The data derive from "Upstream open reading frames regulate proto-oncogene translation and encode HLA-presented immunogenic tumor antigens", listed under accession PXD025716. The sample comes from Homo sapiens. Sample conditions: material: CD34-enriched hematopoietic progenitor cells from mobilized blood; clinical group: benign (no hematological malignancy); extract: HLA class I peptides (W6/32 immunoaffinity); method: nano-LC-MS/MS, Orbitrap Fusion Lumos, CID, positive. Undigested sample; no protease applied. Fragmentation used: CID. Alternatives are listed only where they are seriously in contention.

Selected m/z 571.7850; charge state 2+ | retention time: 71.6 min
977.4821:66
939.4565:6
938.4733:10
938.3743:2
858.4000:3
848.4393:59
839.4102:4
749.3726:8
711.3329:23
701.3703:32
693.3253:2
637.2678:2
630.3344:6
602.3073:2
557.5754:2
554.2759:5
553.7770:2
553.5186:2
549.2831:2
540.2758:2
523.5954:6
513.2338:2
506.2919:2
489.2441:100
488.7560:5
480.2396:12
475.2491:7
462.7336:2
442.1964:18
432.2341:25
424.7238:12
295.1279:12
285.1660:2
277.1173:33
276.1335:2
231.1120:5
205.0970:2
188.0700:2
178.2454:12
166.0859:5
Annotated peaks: y1 +F = 166.0859, y2 +E = 295.1279, y3 +F = 442.1964, y4 +A = 513.2338, y6 +PT = 711.3329, y7 +F = 858.4000, b2 +RQ = 285.1660, b3 +F = 432.2341, b5 +PT = 630.3344, b6 +A = 701.3703, b7 +F = 848.4393, b7^2 = 424.7238, b8 +E = 977.4821, b8^2 = 489.2441, y2-18 = 277.1173, y6-18 = 693.3253, b8-18^2 = 480.2396, QF internal = 276.1335
First choice: RQFPTAFEF
Assignment confidence: high, 99%
Formula: C55H75N13O14; Bond coverage: 6 of 8; From protein: Phosphatidylinositol-3,5-bisphosphate 3-phosphatase MTMR2 (MTMR2, Q13614); Location: 492-500; Neutral mass: 1141.555 Da